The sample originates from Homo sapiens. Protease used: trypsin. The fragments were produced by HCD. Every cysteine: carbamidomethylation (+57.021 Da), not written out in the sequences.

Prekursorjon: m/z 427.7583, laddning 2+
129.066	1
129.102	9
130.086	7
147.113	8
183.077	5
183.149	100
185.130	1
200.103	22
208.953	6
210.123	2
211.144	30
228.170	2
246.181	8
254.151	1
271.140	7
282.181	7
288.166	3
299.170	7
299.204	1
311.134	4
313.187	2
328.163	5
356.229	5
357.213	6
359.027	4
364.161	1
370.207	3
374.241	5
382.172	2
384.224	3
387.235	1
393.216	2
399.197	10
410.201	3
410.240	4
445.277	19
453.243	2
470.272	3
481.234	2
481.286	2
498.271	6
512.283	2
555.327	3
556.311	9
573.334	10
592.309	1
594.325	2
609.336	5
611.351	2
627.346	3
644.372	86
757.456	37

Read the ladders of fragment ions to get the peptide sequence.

Neutral precursor mass: 853.502 Da, from m/z 427.7583 at charge 2+.

y ions in order from the C-terminus, measured from water plus a proton (19.018):
y1 147.113: +128.095 = K
y2 246.181: +99.068 = V
y3 374.241: +128.060 = Q
y4 445.277: +71.036 = A
y5 573.334: +128.057 = Q
y6 644.372: +71.038 = A
y7 757.456: +113.084 = L/I
Intact peptide (MH+) less the final y ion: 97.05 = P

The b-ion series, read from the N-terminus, with a start of 1.007 (one proton):
b2 211.144: +210.137 = a gap, perhaps L/I + P
b3 282.181: +71.037 = A
b4 410.240: +128.059 = Q
b6 609.336: +199.096 = a gap, perhaps A + Q
Last b -> MH+ - H2O (whole peptide): 227.16 = a gap, perhaps K + V

Record: peptide PLAQAQVK, matched; mass 853.502 Da, calculated. These steps cannot tell L from I.

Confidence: near certain, 99%
Fragment matches: y1-H2O 129.102, y1-NH3 130.086, y1 147.113, a2 183.149, internal LA 185.130, internal AQ 200.103, b2 211.144, y2-H2O 228.170, y2 246.181, internal AQA 271.140, b3 282.181, internal AQV 299.170, internal LAQ 313.187, internal QAQ 328.163, y3-H2O 356.229, y3-NH3 357.213, y3 374.241, internal LAQA 384.224, b4-NH3 393.216, internal AQAQ 399.197, b4 410.240, y4 445.277, y5-NH3 556.311, y5 573.334, b6-NH3 592.309, b6 609.336, y6-NH3 627.346, y6 644.372, y7 757.456